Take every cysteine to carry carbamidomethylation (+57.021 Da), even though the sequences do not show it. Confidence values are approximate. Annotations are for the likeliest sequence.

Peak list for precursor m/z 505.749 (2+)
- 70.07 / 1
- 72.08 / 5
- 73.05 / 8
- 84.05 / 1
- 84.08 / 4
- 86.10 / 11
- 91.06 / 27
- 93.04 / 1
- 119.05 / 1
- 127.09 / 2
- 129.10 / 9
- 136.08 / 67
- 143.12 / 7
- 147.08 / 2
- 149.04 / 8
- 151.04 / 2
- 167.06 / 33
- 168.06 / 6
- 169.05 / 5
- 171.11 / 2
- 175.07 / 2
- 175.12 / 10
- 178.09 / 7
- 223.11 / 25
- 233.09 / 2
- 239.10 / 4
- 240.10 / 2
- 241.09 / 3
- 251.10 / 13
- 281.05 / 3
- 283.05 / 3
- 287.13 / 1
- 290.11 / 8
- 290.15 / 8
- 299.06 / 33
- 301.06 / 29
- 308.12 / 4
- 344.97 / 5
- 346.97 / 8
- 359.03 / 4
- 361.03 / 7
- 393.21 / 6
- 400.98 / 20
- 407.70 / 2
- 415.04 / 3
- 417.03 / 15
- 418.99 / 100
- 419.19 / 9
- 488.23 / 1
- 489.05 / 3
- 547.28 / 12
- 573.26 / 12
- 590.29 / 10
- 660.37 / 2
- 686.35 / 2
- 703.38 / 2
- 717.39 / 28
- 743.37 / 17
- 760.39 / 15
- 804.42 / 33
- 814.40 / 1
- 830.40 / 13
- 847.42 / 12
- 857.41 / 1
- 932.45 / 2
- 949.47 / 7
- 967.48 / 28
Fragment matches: 175.12 is y1 +R, 290.15 is y2 +D, 419.19 is y3 +E, 590.29 is y4 +K[Carbamyl], 703.38 is y5 +I, 760.39 is y6 +G, 847.42 is y7 +S, 251.10 is b2 +YS, 308.12 is b3 +G, 573.26 is y4-NH3, 287.13 is y4-NH3++, 686.35 is y5-NH3, 743.37 is y6-NH3, 830.40 is y7-NH3, 233.09 is b2-H2O, 290.11 is b3-H2O, 223.11 is a2, 84.05 is imm. E-H2O, 86.10 is imm. L/I, 136.08 is imm. Y
First choice: YSGIK[Carbamyl]EDR
Match confidence: very likely
Also possible: none in contention
PTMs: carbamylation on K5; Elemental formula: C42H67N13O16; Calculated mass: 1009.4829 Da; Explained intensity: 33%; Stretches of unproven order: none

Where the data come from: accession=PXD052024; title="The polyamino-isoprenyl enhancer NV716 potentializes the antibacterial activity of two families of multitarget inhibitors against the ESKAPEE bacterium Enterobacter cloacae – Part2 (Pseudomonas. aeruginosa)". Source species: Pseudomonas aeruginosa BWHPSA046. Sample details: strain: PAO1; material: total cell lysate; extract: streptavidin enrichment of desthiobiotin-clicked proteins. Digest: trypsin. The instrument was Q Exactive Plus. Processing: isotope clusters collapsed and converted to charge 1; other peaks left as measured.